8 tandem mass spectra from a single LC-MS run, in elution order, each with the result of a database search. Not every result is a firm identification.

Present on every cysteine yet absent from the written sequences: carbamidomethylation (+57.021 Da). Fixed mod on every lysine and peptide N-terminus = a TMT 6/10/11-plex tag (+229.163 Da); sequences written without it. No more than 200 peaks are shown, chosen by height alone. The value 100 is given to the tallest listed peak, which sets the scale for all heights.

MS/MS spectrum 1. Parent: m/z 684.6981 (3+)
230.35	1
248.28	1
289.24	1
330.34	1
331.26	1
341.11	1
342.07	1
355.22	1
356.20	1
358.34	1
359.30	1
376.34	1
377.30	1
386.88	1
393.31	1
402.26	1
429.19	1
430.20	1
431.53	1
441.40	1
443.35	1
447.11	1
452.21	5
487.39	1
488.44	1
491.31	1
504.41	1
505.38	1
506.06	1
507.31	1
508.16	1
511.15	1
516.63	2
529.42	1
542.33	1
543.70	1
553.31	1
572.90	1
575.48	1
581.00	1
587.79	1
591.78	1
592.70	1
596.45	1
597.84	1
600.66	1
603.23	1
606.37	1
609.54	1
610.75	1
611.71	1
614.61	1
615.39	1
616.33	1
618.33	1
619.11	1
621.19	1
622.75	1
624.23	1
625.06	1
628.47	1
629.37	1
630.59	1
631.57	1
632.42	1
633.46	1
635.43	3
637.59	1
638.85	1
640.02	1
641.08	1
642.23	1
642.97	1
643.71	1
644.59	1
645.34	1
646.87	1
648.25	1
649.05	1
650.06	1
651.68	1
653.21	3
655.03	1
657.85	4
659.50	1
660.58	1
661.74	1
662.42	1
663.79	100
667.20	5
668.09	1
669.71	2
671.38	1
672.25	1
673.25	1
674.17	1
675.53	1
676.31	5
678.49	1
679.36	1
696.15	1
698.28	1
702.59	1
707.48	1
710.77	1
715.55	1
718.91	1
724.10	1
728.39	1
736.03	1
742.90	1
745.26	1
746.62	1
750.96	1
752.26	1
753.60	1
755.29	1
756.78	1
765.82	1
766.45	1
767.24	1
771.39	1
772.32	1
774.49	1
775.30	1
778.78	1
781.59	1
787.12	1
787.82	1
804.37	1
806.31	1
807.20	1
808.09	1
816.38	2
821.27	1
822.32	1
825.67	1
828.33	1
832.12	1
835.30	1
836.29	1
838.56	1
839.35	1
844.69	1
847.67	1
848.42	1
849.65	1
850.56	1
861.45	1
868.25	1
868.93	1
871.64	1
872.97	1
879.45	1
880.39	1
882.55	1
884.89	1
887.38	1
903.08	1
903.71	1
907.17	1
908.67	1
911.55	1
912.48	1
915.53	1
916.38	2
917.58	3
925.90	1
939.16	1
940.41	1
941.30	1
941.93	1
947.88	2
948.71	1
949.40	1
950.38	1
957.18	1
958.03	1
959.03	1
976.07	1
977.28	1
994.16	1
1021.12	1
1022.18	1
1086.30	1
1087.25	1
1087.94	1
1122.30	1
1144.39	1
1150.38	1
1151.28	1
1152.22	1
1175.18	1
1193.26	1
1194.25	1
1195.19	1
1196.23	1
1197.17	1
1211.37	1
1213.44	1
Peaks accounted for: y5++ (452.21)
Peptide matches:
* QM(ox)TTQGEELREQK - 90%
PTMs: oxidation on M2
Chemical formula: C79[13C]8H148N22[15N]2O30S
Monoisotopic mass: 2051.0723 Da
Precursor error: +0.1 ppm

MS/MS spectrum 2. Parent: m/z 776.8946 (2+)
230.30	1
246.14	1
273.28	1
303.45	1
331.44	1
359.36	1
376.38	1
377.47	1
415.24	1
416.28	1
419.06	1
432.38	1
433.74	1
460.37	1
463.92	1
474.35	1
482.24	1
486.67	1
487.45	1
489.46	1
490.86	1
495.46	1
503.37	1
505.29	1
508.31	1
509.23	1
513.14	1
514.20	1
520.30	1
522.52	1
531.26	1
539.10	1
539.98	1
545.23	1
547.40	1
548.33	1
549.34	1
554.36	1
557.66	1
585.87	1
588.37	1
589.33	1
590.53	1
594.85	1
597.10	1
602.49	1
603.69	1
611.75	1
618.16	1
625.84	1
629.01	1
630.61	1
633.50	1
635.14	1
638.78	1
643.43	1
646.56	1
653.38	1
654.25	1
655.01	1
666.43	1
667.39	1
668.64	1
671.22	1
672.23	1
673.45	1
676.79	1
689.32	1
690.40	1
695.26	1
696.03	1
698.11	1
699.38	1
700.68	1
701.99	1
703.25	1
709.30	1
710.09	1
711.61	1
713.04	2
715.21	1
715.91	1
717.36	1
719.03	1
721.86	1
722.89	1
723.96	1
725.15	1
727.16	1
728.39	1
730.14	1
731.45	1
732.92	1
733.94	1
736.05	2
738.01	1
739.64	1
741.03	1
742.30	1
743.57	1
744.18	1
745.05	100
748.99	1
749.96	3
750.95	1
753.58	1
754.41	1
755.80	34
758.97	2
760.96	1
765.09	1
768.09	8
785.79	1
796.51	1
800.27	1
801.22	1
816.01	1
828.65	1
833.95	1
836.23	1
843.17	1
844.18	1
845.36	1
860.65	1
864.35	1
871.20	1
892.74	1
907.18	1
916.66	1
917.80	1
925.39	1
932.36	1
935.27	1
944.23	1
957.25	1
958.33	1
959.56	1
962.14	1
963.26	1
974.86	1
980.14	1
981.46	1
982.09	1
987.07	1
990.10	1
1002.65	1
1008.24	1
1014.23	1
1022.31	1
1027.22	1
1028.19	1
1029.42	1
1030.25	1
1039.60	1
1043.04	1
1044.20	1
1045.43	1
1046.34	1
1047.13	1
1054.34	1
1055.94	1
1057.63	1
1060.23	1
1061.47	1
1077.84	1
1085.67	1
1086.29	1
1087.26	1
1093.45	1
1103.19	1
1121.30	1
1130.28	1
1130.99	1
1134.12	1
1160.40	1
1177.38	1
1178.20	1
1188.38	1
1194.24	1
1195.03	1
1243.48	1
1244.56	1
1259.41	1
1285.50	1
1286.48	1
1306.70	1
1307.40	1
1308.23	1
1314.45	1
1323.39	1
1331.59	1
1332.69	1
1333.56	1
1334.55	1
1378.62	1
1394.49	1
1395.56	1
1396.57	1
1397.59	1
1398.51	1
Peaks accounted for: no ion series assigned
Peptide matches:
* ETASAM(ox)ATLGEAR - 60%

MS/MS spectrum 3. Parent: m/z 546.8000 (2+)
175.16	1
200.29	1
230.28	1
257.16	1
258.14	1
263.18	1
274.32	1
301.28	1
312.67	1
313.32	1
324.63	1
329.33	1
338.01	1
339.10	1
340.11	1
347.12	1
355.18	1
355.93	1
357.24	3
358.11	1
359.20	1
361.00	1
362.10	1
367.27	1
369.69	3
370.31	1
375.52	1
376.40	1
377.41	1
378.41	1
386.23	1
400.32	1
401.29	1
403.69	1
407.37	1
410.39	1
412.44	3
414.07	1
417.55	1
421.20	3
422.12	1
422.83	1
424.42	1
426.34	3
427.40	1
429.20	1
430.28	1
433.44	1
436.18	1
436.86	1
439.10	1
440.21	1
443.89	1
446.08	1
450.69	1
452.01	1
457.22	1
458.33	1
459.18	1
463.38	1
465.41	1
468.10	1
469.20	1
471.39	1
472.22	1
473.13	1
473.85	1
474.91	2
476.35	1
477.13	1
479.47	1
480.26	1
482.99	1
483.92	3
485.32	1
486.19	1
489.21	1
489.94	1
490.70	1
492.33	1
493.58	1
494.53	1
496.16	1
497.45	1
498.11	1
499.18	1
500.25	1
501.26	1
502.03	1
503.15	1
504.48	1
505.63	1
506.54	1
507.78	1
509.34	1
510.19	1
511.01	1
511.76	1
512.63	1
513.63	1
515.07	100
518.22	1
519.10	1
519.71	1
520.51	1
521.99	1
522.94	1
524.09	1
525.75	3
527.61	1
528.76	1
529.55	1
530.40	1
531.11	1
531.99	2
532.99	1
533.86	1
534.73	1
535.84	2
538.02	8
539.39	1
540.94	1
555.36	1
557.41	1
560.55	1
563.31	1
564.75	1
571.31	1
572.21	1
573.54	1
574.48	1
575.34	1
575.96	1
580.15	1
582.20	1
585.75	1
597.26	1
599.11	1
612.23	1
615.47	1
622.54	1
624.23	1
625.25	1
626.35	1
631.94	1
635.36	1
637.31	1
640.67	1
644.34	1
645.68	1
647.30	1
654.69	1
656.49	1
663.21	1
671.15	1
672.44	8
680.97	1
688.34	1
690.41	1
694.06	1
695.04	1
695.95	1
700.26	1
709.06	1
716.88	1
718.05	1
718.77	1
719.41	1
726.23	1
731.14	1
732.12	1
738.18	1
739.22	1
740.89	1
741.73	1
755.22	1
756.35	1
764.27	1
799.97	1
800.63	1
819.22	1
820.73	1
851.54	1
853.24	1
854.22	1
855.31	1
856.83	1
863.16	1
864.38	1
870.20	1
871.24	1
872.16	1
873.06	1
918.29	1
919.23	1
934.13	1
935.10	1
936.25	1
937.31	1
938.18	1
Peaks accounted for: y3 (421.20) | b4 (672.44) | parent-H2O++ (538.02) | y3 M+1 (422.12)
Peptide matches:
* VEVDM(ox)VR - 85%
* DLVDM(ox)VR - 5%
PTMs: oxidation on M5
Chemical formula: C43[13C]4H82N11[15N]O15S
Monoisotopic mass: 1091.5848 Da
Precursor error: +0.6 ppm

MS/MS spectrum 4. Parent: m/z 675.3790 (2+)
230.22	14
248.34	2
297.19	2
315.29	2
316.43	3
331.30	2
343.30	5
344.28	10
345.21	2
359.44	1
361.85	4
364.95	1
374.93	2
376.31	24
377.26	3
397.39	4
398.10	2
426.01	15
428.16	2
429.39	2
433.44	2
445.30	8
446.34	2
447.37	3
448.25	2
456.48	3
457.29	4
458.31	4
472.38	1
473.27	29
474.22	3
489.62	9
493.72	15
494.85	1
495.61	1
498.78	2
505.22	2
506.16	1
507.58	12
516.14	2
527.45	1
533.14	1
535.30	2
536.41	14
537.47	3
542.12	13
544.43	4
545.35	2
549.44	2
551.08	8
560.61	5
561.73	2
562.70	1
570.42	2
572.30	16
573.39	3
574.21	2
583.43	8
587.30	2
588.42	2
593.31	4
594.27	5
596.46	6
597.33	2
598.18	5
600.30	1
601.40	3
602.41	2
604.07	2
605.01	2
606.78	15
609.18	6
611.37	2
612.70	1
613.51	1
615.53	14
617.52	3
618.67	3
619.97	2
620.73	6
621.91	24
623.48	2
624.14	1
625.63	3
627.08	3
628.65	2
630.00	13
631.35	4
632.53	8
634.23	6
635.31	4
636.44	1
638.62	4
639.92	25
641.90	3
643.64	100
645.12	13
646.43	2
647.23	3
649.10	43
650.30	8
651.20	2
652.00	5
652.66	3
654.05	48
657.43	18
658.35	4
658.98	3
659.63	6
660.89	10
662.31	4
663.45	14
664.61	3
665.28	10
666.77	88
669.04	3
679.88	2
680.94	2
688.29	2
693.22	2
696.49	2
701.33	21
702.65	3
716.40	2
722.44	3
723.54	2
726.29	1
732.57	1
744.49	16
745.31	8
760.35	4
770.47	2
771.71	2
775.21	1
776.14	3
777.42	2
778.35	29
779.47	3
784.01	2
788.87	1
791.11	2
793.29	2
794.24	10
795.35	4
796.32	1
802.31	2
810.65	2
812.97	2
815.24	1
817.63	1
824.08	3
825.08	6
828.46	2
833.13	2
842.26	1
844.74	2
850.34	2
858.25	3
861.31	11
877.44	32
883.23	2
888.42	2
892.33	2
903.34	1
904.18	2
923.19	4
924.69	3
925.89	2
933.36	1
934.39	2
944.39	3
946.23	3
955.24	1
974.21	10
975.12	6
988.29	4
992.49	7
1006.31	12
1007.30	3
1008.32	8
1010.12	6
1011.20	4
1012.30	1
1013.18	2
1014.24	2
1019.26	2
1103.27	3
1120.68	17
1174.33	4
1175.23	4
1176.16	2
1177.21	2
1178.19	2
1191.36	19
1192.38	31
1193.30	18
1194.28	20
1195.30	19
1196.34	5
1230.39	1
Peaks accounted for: y1 (376.31) | y4 (778.35) | y5 (877.44) | b1 (344.28) | b2 (473.27) | b3 (572.30) | b4 (701.33) | b5 (861.31) | y3-H2O (631.35) | y4-H2O (760.35) | a2 (445.30) | parent-H2O++ (666.77) | y1 M+1 (377.26) | b2 M+1 (474.22) | b3 M+1 (573.39) | y4 M+1 (779.47)
Peptide matches:
* NEVECLK - 99%
PTMs: only the fixed ones
Chemical formula: C52[13C]8H102N12[15N]2O18S
Monoisotopic mass: 1348.7426 Da
Precursor error: +0.6 ppm

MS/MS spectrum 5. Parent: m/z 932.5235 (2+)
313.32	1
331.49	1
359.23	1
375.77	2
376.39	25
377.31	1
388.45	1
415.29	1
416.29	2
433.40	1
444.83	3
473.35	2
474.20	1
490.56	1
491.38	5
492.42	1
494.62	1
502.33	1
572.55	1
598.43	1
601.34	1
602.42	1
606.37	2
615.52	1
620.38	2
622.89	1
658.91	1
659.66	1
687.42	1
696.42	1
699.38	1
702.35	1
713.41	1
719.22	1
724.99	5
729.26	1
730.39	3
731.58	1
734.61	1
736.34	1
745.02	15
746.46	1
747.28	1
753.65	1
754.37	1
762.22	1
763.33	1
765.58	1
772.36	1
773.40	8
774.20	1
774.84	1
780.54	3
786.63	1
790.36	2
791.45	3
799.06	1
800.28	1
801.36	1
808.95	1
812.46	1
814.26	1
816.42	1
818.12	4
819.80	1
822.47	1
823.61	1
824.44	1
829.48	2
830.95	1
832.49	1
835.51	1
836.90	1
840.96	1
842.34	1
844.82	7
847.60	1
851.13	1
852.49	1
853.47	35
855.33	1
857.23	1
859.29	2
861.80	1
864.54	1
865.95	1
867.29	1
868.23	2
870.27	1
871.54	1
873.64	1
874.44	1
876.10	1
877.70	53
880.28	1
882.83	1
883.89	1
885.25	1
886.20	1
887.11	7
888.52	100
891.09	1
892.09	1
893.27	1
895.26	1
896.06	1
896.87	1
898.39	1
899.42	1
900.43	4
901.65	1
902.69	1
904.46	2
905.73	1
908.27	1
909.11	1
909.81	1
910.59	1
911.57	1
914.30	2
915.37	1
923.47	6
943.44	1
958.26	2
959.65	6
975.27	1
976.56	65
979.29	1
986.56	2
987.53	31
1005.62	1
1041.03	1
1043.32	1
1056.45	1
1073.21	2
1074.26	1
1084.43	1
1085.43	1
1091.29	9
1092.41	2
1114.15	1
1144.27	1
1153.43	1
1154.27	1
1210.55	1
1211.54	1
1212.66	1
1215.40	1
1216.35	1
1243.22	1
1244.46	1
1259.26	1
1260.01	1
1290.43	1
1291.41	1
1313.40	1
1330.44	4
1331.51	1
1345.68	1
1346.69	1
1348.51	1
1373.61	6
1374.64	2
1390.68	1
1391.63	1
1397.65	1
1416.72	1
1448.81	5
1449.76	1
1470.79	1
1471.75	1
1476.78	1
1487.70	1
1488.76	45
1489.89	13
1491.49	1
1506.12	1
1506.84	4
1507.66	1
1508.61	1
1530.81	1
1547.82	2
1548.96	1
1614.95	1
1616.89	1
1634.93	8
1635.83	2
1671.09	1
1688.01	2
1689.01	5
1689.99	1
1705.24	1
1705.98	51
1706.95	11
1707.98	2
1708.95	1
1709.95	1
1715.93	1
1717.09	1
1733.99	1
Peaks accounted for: y1 (376.39) | y2 (491.38) | y3 (620.38) | y4 (780.54) | y5 (877.70) | y6 (976.56) | y7 (1091.29) | y8 (1448.81) | y8++ (724.99) | b1 (416.29) | b2 (773.40) | b3 (888.52) | b4 (987.53) | b7 (1373.61) | b8 (1488.76) | b8++ (745.02) | parent-H2O++ (923.47) | y1 M+1 (377.31) | y2 M+1 (492.42) | b2 M+1 (774.20) | y7 M+1 (1092.41) | b7 M+1 (1374.64) | y8 M+1 (1449.76) | b8 M+1 (1489.89)
Peptide matches:
* WKDVPCEDK - 90%
PTMs: only the fixed ones
Chemical formula: C75[13C]12H137N16[15N]3O23S
Monoisotopic mass: 1863.0169 Da
Precursor error: +8.3 ppm

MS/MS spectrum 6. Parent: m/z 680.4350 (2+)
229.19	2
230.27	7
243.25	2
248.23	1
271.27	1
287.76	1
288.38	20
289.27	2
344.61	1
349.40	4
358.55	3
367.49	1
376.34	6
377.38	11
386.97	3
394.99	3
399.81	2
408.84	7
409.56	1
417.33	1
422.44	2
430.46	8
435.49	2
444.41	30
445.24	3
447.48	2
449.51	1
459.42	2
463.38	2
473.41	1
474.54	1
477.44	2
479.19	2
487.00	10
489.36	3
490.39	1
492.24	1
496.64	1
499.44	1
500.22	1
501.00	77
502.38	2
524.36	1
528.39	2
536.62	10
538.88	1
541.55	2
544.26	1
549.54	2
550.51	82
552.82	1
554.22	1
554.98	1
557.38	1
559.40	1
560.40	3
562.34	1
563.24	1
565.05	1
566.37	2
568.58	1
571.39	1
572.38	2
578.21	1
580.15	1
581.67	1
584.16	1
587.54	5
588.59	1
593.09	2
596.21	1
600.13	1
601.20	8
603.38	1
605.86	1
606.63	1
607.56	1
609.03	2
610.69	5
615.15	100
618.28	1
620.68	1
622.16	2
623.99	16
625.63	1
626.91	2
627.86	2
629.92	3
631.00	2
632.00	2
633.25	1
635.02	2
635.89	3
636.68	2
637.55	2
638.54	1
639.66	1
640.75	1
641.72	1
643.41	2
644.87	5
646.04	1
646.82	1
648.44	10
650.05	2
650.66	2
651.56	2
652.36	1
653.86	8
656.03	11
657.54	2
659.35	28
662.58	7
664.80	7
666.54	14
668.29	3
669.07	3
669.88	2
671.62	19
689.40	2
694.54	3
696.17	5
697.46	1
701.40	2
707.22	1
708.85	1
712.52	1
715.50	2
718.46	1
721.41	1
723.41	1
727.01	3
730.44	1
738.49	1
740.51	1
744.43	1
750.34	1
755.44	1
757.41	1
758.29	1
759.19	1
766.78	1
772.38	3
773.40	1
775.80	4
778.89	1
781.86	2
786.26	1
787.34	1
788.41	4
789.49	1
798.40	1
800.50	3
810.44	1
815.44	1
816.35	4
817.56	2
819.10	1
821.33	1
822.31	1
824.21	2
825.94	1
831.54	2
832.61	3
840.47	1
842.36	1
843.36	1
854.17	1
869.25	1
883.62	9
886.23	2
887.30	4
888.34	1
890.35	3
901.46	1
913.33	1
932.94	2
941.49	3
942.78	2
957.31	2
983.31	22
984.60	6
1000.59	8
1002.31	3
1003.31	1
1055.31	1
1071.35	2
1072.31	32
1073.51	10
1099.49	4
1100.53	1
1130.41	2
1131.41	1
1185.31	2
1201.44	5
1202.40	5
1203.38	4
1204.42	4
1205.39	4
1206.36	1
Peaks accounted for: y1 (376.34) | y3 (560.40) | y5 (788.41) | b2 (459.42) | b3 (572.38) | b5 (800.50) | y6-H2O (883.62) | y5 M+1 (789.49)
Peptide matches:
* QTIVELAK - 90%
PTMs: only the fixed ones
Chemical formula: C56[13C]8H112N12[15N]2O17
Monoisotopic mass: 1358.8539 Da
Precursor error: +1.1 ppm

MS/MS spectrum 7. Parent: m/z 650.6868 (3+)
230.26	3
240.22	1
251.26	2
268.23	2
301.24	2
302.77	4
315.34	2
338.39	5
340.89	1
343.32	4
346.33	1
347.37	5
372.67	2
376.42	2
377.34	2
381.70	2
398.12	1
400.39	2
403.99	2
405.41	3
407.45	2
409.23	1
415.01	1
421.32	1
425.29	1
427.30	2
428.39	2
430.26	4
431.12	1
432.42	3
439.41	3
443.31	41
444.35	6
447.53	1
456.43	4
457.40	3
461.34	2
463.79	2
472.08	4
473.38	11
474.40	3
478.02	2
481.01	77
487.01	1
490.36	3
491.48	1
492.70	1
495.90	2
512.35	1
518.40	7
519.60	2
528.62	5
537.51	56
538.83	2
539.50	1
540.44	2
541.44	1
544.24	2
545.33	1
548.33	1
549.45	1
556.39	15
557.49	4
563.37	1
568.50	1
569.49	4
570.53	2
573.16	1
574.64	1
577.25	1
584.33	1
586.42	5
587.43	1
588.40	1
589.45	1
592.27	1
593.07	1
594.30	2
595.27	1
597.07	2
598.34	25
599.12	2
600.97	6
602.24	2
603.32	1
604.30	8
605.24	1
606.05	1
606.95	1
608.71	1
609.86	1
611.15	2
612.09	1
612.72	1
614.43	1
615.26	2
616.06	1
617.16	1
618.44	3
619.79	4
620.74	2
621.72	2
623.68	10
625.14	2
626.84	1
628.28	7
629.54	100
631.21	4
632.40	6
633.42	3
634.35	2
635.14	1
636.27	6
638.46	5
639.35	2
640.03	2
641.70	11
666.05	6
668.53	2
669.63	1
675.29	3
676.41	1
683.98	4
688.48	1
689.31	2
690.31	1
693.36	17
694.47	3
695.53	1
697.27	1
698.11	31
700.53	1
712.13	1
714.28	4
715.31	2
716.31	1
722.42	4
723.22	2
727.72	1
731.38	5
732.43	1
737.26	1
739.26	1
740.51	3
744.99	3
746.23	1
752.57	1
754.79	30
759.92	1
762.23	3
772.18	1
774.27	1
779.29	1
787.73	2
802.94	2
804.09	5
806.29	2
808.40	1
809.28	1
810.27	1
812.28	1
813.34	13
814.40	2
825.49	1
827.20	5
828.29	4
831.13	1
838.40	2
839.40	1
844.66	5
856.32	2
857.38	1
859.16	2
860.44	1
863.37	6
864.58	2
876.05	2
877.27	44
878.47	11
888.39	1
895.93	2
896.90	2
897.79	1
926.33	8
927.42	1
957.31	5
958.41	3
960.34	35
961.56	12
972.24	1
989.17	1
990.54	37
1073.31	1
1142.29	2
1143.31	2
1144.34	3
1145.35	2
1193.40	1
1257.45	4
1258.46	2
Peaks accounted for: y5 (443.31) | y6 (556.39) | y7 (693.36) | y8 (806.29) | y9 (863.37) | y9++ (432.42) | y10 (960.34) | y10++ (481.01) | y11++ (537.51) | y13++ (638.46) | b2 (400.39) | b4 (604.30) | b7 (877.27) | b8 (990.54) | b11++ (629.54) | b12++ (698.11) | b13++ (754.79) | y5 M+1 (444.35) | y6 M+1 (557.49) | b4 M+1 (605.24) | y7 M+1 (694.47)
Peptide matches:
* AVGM(ox)ASDIPGLHLPGGGR - 99%
PTMs: oxidation on M4
Chemical formula: C81[13C]4H141N24[15N]O25S
Monoisotopic mass: 1949.0356 Da
Precursor error: +1.5 ppm

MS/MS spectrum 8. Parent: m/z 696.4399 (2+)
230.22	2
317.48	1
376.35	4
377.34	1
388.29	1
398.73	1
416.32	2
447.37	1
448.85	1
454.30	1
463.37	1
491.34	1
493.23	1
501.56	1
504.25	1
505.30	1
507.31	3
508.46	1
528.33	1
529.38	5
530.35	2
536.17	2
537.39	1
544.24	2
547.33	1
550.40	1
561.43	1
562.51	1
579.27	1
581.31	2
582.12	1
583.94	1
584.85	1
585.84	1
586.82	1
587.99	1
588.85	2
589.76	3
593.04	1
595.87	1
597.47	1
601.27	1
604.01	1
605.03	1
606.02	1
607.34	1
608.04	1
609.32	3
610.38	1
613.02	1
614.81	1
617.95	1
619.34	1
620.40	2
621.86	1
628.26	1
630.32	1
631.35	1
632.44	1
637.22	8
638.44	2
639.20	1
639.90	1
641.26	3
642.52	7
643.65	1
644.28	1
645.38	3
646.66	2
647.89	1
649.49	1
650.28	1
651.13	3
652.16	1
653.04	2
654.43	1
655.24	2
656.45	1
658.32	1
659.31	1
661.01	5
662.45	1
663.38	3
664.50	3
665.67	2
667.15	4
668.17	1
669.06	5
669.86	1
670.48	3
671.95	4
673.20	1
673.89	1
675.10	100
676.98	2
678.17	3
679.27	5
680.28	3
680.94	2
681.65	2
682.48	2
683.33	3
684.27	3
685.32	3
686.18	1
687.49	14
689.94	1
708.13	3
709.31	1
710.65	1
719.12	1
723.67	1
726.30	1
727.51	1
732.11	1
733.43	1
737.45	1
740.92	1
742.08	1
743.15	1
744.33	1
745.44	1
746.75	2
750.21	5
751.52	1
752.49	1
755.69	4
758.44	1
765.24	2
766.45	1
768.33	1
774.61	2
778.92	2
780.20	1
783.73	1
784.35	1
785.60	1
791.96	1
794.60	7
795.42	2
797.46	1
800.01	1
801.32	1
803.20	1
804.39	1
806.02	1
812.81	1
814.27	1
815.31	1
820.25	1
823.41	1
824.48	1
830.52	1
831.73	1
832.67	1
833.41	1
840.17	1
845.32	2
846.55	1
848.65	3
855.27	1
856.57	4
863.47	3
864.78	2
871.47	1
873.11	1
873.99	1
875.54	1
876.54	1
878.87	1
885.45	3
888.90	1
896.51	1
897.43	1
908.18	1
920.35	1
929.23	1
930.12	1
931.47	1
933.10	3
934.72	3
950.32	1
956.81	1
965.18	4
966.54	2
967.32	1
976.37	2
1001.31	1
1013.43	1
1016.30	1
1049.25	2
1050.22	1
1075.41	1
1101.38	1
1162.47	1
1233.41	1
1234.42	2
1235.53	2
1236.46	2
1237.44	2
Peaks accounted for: y1 (376.35) | y2 (536.17) | y3 (637.22) | y5 (863.47) | b2 (416.32) | b3 (529.38) | b4 (642.52) | b5 (755.69) | b6 (856.57) | y3-NH3 (620.40) | parent-H2O++ (687.49) | y1 M+1 (377.34) | b4 M+1 (643.65)
Peptide matches:
* SVLLITCK - 90%
PTMs: only the fixed ones
Chemical formula: C57[13C]8H116N12[15N]2O16S
Monoisotopic mass: 1390.8624 Da
Precursor error: +2.1 ppm

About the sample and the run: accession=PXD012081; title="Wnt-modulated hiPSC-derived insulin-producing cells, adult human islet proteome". The sample analysed here came from Homo sapiens. Sample details: run type: fraction series; material: hiPSC-derived pancreatic endocrine cells and adult pancreatic islets (mixed in TMT pool); extract: basic pH reversed-phase peptide fraction. Protease used: trypsin. Instrument: Orbitrap Fusion (fragmentation by CID). Fragment m/z values are accurate only to about 0.5.